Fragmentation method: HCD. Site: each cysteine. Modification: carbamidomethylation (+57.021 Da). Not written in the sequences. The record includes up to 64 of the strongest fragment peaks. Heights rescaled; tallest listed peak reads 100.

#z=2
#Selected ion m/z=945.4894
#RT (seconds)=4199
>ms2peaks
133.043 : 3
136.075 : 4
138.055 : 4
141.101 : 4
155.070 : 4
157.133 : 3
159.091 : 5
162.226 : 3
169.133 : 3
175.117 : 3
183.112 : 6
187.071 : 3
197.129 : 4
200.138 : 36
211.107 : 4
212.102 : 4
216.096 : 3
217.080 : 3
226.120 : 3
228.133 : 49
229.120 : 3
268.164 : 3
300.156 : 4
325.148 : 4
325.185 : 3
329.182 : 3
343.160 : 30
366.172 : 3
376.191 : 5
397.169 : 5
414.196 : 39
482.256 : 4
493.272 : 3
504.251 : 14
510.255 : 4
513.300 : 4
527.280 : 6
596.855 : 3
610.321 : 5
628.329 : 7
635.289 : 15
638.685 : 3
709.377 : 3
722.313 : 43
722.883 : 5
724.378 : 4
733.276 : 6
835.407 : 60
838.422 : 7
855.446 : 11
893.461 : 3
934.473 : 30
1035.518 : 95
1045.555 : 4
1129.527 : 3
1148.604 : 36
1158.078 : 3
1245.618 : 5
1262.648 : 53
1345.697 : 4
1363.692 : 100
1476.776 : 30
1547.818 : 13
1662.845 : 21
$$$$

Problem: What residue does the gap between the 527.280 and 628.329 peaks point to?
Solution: Gap of 101.049 observed, consistent with residue mass 101.048 for threonine (T).

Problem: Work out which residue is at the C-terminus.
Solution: Residue: arginine (R).

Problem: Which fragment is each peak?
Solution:
* 175.117 = y1 +R
* 376.191 = y3 +SN
* 504.251 = y4 +Q
* 635.289 = y5 +M
* 722.313 = y6 +S
* 835.407 = y7 +L
* 934.473 = y8 +V
* 1035.518 = y9 +T
* 1148.604 = y10 +L
* 1262.648 = y11 +N
* 1363.692 = y12 +T
* 1476.776 = y13 +L
* 1547.818 = y14 +A
* 1662.845 = y15 +D
* 228.133 = b2 +NL
* 343.160 = b3 +D
* 414.196 = b4 +A
* 527.280 = b5 +L
* 628.329 = b6 +T
* 855.446 = b8 +NL
* 1245.618 = y11-NH3
* 1345.697 = y12-H2O
* 211.107 = b2-NH3
* 325.148 = b3-H2O
* 397.169 = b4-NH3
* 510.255 = b5-NH3
* 610.321 = b6-H2O
* 838.422 = b8-NH3
* 200.138 = a2
* 187.071 = internal DA
* 216.096 = internal TN
* 300.156 = internal LDA
* 329.182 = internal LTN

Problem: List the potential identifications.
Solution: NLDALTNLTVLSMQSNR
P(correct): 99%